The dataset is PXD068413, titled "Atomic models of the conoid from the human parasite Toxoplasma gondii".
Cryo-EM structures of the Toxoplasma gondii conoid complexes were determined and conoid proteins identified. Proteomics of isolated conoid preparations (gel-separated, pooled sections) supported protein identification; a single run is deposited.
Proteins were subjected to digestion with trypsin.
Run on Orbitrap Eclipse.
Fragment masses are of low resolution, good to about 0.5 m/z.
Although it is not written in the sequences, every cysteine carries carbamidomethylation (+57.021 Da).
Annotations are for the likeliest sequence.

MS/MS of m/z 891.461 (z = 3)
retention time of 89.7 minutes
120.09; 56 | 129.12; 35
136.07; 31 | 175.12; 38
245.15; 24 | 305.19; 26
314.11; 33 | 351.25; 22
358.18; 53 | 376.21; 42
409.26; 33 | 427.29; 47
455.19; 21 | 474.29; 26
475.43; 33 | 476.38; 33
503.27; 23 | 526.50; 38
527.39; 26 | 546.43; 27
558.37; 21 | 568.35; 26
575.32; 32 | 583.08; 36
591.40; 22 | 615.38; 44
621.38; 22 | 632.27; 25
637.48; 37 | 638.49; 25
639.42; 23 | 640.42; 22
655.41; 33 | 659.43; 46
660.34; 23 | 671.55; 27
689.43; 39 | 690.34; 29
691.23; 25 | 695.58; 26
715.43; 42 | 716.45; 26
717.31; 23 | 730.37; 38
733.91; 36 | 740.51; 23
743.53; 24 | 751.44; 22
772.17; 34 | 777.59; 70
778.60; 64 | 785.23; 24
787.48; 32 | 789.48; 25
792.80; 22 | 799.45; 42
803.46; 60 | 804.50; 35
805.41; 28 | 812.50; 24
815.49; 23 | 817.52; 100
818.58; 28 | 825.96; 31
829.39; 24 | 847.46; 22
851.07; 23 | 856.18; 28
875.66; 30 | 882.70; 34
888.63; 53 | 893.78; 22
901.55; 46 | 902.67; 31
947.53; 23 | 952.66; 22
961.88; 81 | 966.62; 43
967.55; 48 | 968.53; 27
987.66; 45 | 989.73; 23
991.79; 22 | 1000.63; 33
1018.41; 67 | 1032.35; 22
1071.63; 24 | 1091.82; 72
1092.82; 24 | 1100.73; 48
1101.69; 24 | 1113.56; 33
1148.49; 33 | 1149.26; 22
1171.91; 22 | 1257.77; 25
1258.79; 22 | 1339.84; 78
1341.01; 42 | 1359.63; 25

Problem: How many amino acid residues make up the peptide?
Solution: Length: 28 residues.

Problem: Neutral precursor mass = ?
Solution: M = (m/z − 1.00728) × 3 = 2671.361 Da.

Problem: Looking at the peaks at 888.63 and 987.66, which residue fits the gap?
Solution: Between the peaks lies a gap of 99.03, matching valine (V), for which the residue mass is 99.07.

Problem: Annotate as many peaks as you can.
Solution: y(1) 175.12, y(2)-NH3 245.15, b(4) 358.18, b(5) 455.19, y(5) 475.43, y(6) 546.43, b(6) 568.35, b(7) 655.41, y(7) 659.43, y(7) isotope 660.34, y(8) 730.37, b(15)++ 751.44, y(9) 817.52, y(9) isotope 818.58, y(10) 888.63, y(11) 987.66, y(12) 1100.73, y(12) isotope 1101.69

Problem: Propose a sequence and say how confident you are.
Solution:
1. AQGTPLSPSSQQAM[Oxidation]TALVASALAAAASR | very strong, 99%

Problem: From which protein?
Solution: AP2 domain transcription factor AP2VIII-2 (AP2VIII2, S8GJZ9), residues 2159 to 2186.

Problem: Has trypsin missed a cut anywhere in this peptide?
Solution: No.

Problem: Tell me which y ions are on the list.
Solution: y1, y5, y6, y7, y8, y9, y10, y11 and y12.